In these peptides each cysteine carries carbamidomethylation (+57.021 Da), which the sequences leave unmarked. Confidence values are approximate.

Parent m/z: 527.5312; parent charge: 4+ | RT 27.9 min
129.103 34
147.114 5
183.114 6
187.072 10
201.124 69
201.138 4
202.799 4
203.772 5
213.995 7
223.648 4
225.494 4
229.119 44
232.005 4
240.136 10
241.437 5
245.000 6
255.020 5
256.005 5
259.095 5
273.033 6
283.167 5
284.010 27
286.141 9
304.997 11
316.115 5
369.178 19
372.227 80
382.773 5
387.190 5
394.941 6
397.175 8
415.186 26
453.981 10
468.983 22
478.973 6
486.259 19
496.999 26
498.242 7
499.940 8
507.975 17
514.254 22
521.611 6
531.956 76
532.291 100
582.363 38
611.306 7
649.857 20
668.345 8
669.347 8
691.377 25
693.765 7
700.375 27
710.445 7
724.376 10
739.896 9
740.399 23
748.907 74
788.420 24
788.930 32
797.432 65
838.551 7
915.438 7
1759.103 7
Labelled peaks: 129.103 [y1-H2O+]; 147.114 [y1+]; 187.072 [int EG]; 201.124 [a2+]; 229.119 [b2+]; 259.095 [int EE]; 283.167 [y6-NH3++]; 286.141 [int EGV]; 316.115 [int EEG]; 372.227 [y4+]; 387.190 [a4+]; 397.175 [b4-H2O+]; 415.186 [b4+]; 486.259 [a5+]; 514.254 [b5+]; 531.956 [y15+++]; 532.291 [y15+++ M+1]; 582.363 [y6+]; 611.306 [b6+]; 649.857 [y12++]; 691.377 [y13-H2O++]; 700.375 [y13++]; 739.896 [y14-H2O++]; 740.399 [y14-NH3++]; 748.907 [y14++]; 788.420 [y15-H2O++]; 788.930 [y15-NH3++]; 797.432 [y15++]; 838.551 [y8+]
Possible sequences:
- VEEGVPPTSDEEKKPIPGAK 99%
Chemical formula: C92H151N23O33
Calculated mass: 2106.0845 Da
Precursor mass error: +5.3 ppm
Intensity explained: 75%
Cleavages seen: 10 of 19
Organism: Homo sapiens
Observed mass: 2106.096 Da
Residues the ladder does not order: V1-E2, E3-G4, S9-E12, P15-I16, P17-A19

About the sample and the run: organism=Homo sapiens. MS2 fragmentation method: HCD.